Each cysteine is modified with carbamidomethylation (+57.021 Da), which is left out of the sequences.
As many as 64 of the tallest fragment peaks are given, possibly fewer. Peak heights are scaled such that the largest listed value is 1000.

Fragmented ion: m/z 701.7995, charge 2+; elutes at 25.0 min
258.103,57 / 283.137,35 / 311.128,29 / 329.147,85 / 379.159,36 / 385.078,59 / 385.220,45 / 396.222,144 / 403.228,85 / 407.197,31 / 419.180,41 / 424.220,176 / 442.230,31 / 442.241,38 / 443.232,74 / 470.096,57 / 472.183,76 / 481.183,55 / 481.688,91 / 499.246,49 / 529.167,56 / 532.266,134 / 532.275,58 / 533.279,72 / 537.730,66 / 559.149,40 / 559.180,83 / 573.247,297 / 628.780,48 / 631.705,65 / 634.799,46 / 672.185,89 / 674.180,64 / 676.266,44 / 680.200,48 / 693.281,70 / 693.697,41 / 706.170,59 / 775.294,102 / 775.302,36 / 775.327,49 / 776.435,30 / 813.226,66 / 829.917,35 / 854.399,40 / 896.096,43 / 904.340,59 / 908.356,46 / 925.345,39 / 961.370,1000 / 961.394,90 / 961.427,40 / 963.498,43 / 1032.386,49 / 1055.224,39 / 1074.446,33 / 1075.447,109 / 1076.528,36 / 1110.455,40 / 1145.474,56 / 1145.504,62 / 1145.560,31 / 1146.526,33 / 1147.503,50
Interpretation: EQAIGEY(ph)EDLR, probability 0.99
Calculated mass: 1401.5813 Da
Intensity explained: 47%
From protein: Shootin-1 (SHTN1, A0MZ66)
Position in protein: 18-28
Neutral mass: 1401.584 Da
Annotation: 258.103: b2 | 329.147: b3 | 385.220: y3-H2O | 403.228: y3 | 424.220: b4-H2O | 442.230: b4 | 472.183: y7-H2O^2 | 481.183: y7^2 | 499.246: b5 | 532.275: y4 | 537.730: y8^2 | 573.247: y9^2 | 693.281: prec-NH3^2 | 775.302: y5 | 904.340: y6 | 961.370: y7 | 1074.446: y8 | 1145.474: y9

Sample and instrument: Origin (species): Homo sapiens. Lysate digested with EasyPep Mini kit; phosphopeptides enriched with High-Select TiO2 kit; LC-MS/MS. Sample conditions: strain: HEK293T; material: cell lysate; extract: TiO2 phosphopeptide enrichment. The digest was prepared with trypsin.